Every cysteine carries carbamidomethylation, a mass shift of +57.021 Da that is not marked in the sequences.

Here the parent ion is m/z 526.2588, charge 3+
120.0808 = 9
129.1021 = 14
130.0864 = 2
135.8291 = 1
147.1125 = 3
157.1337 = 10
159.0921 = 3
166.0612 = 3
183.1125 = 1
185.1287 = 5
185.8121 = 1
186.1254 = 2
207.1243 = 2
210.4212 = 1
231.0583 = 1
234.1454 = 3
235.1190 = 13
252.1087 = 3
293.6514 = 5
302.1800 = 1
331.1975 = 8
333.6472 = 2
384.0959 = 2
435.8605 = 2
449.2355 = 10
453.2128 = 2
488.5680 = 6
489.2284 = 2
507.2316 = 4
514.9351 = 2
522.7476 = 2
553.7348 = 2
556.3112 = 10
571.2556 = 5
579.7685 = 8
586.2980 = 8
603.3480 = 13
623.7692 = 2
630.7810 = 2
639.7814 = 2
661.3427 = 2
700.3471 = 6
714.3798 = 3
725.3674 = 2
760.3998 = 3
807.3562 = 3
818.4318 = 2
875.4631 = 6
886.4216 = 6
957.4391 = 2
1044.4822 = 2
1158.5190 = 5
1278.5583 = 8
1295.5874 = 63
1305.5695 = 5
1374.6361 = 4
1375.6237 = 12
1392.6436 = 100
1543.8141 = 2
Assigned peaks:
- y1, 147.1125
- y5, 449.2355
- y6, 586.2980
- y6++, 293.6514
- y7, 700.3471
- y8, 886.4216
- y10, 1044.4822
- y10++, 522.7476
- y11, 1158.5190
- y11++, 579.7685
- y12, 1295.5874
- y13, 1392.6436
- y14+++, 488.5680
- b2, 185.1287
- y1-H2O, 129.1021
- y1-NH3, 130.0864
- y11-NH3++, 571.2556
- y12-NH3, 1278.5583
- y12-NH3++, 639.7814
- y13-H2O, 1374.6361
- y13-NH3, 1375.6237
- a2, 157.1337
- int PH-CO, 207.1243
- int PH, 235.1190
- int HN, 252.1087
- int PHNSA, 507.2316
- imm W, 159.0921
Peptide call: LAPHNSAWNHGSGTK
Estimated probability: 0.99
Mods: none
Elemental formula: C68H101N23O21
Backbone bonds with an ion: 10 of 14
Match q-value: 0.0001
Protein: Eukaryotic translation initiation factor 4 gamma 3 isoform X1 (LOC113495640, A0A7E5VPR5)
Position in protein: 1334-1348
Protein's organism: Trichoplusia ni
Observed mass: 1575.755 Da
Order taken from the database: S6-A7, G11-T14

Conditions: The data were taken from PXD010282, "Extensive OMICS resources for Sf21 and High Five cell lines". Organisms in this study: Spodoptera frugiperda and Trichoplusia ni. Conditions of this sample: strain: High Five; material: cells; extract: tryptic peptides, high pH reversed-phase prefractionated; method: MaxQuant Andromeda peak list, HCD FTMS. Protein cleavage by trypsin. The peak lists were processed by MaxQuant, which moves fragments of known charge to their 1+ m/z.